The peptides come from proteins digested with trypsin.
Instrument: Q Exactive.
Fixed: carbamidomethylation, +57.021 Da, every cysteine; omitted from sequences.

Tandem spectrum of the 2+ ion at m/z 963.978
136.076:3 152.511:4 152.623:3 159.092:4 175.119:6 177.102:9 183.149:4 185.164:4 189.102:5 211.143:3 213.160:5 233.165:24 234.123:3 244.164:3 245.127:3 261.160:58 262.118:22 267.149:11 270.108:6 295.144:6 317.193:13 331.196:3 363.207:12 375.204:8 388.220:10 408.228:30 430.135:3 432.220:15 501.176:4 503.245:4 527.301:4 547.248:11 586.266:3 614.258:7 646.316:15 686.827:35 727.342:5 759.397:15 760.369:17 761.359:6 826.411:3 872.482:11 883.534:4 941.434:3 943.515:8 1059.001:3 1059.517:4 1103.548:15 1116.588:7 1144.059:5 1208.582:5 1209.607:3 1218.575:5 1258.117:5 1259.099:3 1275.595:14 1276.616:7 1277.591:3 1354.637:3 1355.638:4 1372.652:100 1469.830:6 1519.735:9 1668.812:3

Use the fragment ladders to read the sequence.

The precursor appears at m/z 963.978 with charge 2+; its neutral mass is 1925.941 Da.

We read the y series from the C-terminus, starting from water plus a proton (19.018):
y1 175.119: +156.101 = R
y3 317.193: +142.074 = possibly A + A
y4 432.220: +115.027 = D
y5 547.248: +115.028 = D
y6 646.316: +99.068 = V
y7 759.397: +113.081 = L/I
y8 872.482: +113.085 = L/I
y9 943.515: +71.033 = A
y10 1103.548: +160.033 = C(+57.02)
y11 1218.575: +115.027 = D
y12 1275.595: +57.020 = G
y13 1372.652: +97.057 = P
y14 1519.735: +147.083 = F
Taking the last y ion from MH+ leaves 407.21 = a gap of unknown composition

We read the b series from the N-terminus, starting from a proton (1.007):
b2 261.160: +260.153 = maybe F + L/I; order not shown
b3 408.228: +147.068 = F

Putting the steps together: [260.153]FFPGDCALLVDD[142.074]R. This is not a full sequence. Mass does not tell L from I, so L stands for either.

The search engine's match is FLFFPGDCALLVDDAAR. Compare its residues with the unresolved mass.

260.153: FL, 260.152 by calculation
142.074: AA, 142.074 by calculation
Total: 1925.935 Da calculated, 1925.941 Da from the precursor.

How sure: 99%
Peaks accounted for:
m/z 1372.652: y13
m/z 261.160: b2
m/z 686.827: y13++
m/z 408.228: b3
m/z 233.165: a2
m/z 760.369: y14++
m/z 646.316: y6
m/z 759.397: y7
m/z 432.220: y4
m/z 1103.548: y10
m/z 1275.595: y12
m/z 317.193: y3
m/z 872.482: y8
m/z 547.248: y5
m/z 267.149: FF-CO internal
m/z 1519.735: y14
m/z 943.515: y9
m/z 614.258: PGDCAL internal
m/z 175.119: y1
m/z 270.108: PGD internal
m/z 295.144: FF internal
m/z 213.160: LV internal
m/z 1218.575: y11
m/z 185.164: LV-CO internal
m/z 501.176: PGDCA internal
m/z 1355.638: y13-NH3
m/z 245.127: FP internal
m/z 1354.637: y13-H2O